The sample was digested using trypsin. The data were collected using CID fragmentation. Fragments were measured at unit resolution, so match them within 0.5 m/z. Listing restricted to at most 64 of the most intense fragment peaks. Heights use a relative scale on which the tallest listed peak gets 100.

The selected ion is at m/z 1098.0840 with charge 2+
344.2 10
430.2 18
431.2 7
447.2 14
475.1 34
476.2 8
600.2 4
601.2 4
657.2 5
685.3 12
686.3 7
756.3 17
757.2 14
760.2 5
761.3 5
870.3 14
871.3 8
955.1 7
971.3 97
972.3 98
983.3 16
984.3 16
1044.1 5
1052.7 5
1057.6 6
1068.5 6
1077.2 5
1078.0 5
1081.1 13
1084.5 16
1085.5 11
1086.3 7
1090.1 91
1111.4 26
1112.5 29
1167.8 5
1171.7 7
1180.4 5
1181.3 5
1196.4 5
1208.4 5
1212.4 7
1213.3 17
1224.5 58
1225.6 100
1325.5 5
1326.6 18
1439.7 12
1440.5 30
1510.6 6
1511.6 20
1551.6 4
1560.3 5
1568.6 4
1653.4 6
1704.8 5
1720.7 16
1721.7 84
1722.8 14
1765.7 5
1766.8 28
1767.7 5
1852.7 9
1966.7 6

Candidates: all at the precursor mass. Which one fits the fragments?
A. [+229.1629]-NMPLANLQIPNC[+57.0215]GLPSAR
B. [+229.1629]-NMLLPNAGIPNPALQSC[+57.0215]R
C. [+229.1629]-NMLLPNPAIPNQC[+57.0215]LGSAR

Option A, [+229.1629]-NMPLANLQIPNC[+57.0215]GLPSAR. Count the b and y ions that match: 19 for A, 5 for B and 3 for C.

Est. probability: 99%
Interpreted peaks:
344.2 b1
430.2 y4
431.2 y4+i
447.2 a2
475.1 b2
476.2 b2+i
600.2 y6
657.2 a4
685.3 b4
686.3 b4+i
756.3 b5
760.2 y7
870.3 b6
871.3 b6+i
971.3 y9
983.3 b7
1084.5 y10
1085.5 y10+i
1090.1 prec-NH3^2
1111.4 b8
1212.4 y11
1224.5 b9
1325.5 y12
1439.7 y13
1510.6 y14
1720.7 y16
1765.7 b14